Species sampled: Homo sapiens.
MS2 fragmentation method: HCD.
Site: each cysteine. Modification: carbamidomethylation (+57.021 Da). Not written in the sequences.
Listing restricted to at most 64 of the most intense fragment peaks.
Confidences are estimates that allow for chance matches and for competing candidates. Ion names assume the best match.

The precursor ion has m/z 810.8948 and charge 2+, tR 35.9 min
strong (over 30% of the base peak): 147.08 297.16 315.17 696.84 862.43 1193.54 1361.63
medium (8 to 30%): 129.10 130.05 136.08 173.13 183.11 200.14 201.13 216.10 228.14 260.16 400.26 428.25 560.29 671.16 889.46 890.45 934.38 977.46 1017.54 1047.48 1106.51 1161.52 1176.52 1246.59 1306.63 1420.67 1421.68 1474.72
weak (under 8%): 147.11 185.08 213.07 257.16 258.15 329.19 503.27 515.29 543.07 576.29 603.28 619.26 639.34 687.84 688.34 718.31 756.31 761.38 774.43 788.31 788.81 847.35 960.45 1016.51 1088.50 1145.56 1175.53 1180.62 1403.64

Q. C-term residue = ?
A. Glutamine (Q).

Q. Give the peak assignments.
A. 1193.54 y10 | 147.08 y1 | 315.17 b3 | 1361.63 b12 | 862.43 y7 | 297.16 b3-H2O | 1106.51 y9 | 977.46 y8 | 130.05 y1-NH3 | 1306.63 y11 | 201.13 b2 | 200.14 NL-CO internal | 260.16 y2 | 1421.68 y12+i | 1420.67 y12 | 1474.72 b13 | 173.13 a2 | 400.26 a4 | 216.10 TN internal | 183.11 b2-H2O | 428.25 b4 | 1176.52 y10-H2O+i | 228.14 NL internal | 1246.59 b11 | 329.19 TNL internal | 1175.53 y10-H2O | 761.38 y6 | 1016.51 b9 | 1403.64 y12-NH3 | 515.29 b5 | 1145.56 b10 | 1088.50 y9-H2O

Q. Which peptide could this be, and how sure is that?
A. VTNLSEDTRETDLQ
Estimated probability: 0.99

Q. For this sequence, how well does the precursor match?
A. A theoretical m/z of 810.8892 puts the error at +6.9 ppm.

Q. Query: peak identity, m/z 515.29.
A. m/z 515.29 corresponds to b5, i.e. the first 5 residues (VTNLS), charge 1+.